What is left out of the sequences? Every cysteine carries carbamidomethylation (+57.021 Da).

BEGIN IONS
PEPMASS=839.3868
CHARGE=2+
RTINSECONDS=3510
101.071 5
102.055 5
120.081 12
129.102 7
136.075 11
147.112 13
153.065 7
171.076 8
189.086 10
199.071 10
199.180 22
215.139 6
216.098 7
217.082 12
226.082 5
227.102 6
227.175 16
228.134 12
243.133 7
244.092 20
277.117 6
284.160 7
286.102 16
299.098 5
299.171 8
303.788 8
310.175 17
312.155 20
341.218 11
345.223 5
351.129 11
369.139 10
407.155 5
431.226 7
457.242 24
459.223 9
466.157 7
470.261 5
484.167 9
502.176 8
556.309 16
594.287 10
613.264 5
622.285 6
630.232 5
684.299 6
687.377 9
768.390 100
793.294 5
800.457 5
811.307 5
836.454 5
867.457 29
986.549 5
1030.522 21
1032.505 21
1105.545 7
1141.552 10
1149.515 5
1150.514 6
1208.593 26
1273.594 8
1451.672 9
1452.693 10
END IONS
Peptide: ESSTDQYVPDVFYK
Confidence in the match: secure, 99%
Competing matches: none found
Theoretical neutral mass: 1676.7570 Da
Mass error: +1.2 ppm
Backbone bonds with an ion: 9 of 13
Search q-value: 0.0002
Measured neutral mass: 1676.759 Da
Residues whose order the peaks leave open: E1-S2, S3-T4, D5-Q6, P9-D10
Labelled peaks: {"immonium Q": 101.07, "a_1": 102.06, "immonium F": 120.08, "y_1-H2O": 129.10, "immonium Y": 136.08, "y_1": 147.11, "a_2": 189.09, "b_2-H2O": 199.07, "int. DQ-CO": 216.10, "b_2": 217.08, "int. DQ": 244.09, "b_3-H2O": 286.10, "y_2": 310.18, "int. VPD": 312.16, "int. DQY": 407.16, "y_3": 457.24, "int. PDVF": 459.22, "b_5-H2O": 502.18, "y_4": 556.31, "int. PDVFY": 622.29, "b_6-H2O": 630.23, "y_6": 768.39, "b_7-H2O": 793.29, "b_7": 811.31, "y_7": 867.46, "y_8": 1030.52, "y_9-NH3": 1141.55, "y_10": 1273.59}

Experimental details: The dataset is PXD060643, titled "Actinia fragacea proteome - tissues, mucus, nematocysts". The specimen is from Actinia fragacea. Sample details: material: nematocysts; extract: SDT buffer protein extract, trypsin digest. Proteolytic enzyme: trypsin. Tandem mass spectra were obtained on Q Exactive HF.